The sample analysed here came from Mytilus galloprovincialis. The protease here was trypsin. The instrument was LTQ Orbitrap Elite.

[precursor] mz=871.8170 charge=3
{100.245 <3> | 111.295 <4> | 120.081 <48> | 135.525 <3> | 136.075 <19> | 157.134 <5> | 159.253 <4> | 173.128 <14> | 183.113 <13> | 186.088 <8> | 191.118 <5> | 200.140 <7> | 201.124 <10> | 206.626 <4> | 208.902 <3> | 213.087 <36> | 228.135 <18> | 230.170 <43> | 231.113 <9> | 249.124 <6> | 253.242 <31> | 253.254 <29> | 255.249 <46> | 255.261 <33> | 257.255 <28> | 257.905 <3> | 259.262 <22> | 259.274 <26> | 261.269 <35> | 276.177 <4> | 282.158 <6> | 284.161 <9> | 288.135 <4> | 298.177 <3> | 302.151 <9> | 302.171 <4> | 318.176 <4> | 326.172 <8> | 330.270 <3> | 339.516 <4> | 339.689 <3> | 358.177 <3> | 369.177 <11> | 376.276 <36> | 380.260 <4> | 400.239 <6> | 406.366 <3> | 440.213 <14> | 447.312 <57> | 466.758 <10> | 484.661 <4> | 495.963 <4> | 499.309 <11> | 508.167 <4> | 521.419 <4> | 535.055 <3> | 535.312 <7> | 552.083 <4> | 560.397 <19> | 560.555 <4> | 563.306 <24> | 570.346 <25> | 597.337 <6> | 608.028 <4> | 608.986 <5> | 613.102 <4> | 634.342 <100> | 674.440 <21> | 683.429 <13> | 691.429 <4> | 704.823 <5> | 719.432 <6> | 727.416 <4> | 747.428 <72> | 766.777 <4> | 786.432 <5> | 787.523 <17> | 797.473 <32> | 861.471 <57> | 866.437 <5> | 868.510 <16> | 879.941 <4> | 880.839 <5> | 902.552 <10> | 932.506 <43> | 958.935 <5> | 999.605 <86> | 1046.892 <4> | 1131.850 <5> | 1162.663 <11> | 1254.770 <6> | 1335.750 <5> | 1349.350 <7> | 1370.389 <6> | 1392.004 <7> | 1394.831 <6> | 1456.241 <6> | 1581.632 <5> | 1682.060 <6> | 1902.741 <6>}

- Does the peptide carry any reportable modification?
  Yes: a TMT 6/10/11-plex tag on the N-terminus, oxidation on M1 and a TMT 6/10/11-plex tag on K20.

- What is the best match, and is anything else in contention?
  [TMT6plex]-M[Oxidation]SVAINAFTVTAYPDINIAK[TMT6plex] (secure)

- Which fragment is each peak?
  immonium F	120.081
immonium Y	136.075
TV-CO internal	173.128
TV-H2O internal	183.113
NA internal	186.088
IN-CO internal	200.140
TV internal	201.124
PD internal	213.087
IN internal	228.135
whole tag	230.170
FT-H2O internal	231.113
FT internal	249.124
TVT-H2O internal	284.161
TVT internal	302.171
PDI internal	326.172
y1+	376.276
b2-CH4SO+	400.239
PDIN internal	440.213
y2+	447.312
b3-CH4SO+	499.309
a3+	535.312
y3+	560.397
b3+	563.306
b4-CH4SO+	570.346
b4+	634.342
y4+	674.440
b5-CH4SO+	683.429
a5+	719.432
b5+	747.428
y5+	787.523
b6-CH4SO+	797.473
b6+	861.471
b7-CH4SO+	868.510
y6+	902.552
b7+	932.506
y7+	999.605
y8+	1162.663

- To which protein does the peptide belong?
  Vitellogenin (MGAL_10B083961, A0A8B6F3S5), residues 449 to 468.